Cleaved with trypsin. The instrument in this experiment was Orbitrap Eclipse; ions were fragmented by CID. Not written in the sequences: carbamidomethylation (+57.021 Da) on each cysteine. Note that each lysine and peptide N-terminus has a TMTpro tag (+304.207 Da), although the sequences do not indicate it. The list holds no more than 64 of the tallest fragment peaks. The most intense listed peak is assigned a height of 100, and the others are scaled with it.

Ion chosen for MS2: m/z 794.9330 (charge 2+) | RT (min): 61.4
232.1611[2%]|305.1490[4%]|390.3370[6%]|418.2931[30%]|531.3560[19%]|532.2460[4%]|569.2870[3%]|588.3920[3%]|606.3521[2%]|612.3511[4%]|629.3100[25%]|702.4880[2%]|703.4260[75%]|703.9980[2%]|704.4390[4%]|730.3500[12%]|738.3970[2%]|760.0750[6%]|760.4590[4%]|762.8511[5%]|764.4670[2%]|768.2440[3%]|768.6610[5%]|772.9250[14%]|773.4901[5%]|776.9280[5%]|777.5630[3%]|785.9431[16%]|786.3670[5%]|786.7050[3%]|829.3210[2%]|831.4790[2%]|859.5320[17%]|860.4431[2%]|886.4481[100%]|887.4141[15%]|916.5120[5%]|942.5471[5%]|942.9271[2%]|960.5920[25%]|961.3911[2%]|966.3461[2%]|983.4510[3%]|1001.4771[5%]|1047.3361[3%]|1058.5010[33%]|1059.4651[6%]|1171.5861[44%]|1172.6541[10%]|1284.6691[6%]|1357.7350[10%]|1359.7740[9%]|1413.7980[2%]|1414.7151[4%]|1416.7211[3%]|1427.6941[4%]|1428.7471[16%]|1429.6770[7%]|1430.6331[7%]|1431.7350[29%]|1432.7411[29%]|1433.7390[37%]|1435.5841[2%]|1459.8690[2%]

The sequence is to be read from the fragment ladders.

The precursor at m/z 794.9330 with charge 2+ has a neutral mass of 1587.851 Da.

y series, read from the C-terminus, beginning at water plus a proton (19.018):
y(n) 532.2460: +513.2282 = a gap of unknown composition
y(n) 629.3100: +97.0640 = P
y(n) 730.3500: +101.0400 = T
y(n) 886.4481: +156.0981 = a gap that fits R, or G + V (order open)
y(n) 1001.4771: +115.0290 = D
y(n) 1058.5010: +57.0239 = G
y(n) 1171.5861: +113.0851 = L/I
The whole peptide (MH+) lies 417.27 above the last y ion, matching L/I with the terminal +304.21

b ions in order from the N-terminus, measured from a proton (1.007):
b1 418.2931: +417.2858 = L/I with the terminal +304.21
b3 588.3920: +170.0989 = a gap that fits A + V, or G + L/I (order open)
b4 703.4260: +115.0340 = D
b5 760.4590: +57.0330 = G
b6 859.5320: +99.0730 = V
b7 960.5920: +101.0600 = T
b(n) 1357.7350: +397.1430 = a gap of unknown composition
Subtracting water and the last b ion from MH+: 213.11 = a gap that fits G + R, or N + V (order open)

Joining the ladders at b 1357.7350 and y 532.2460: 300.11 = a gap that fits H + Y, or N + W (order open)

Sequence with mass gaps: LLGDGVTP[gap 300.11][gap 213.11]. L = Leu or Ile.

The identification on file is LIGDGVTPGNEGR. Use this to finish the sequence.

Gap 300.11 -> GNE (300.107)
Gap 213.11 -> GR (213.123)
The peptide's calculated mass is 1587.854 Da.

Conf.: secure, 99%
Ion assignments: {"b1": 418.2931, "y5": 532.2460, "b3": 588.3920, "y6": 629.3100, "b4": 703.4260, "b4 13C": 704.4390, "y7": 730.3500, "b5": 760.4590, "p-H2O++": 785.9431, "b6": 859.5320, "y9": 886.4481, "b7-H2O": 942.5471, "b7": 960.5920, "y10-H2O": 983.4510, "y10": 1001.4771, "y11": 1058.5010, "y12": 1171.5861, "b11": 1357.7350, "b12": 1414.7151}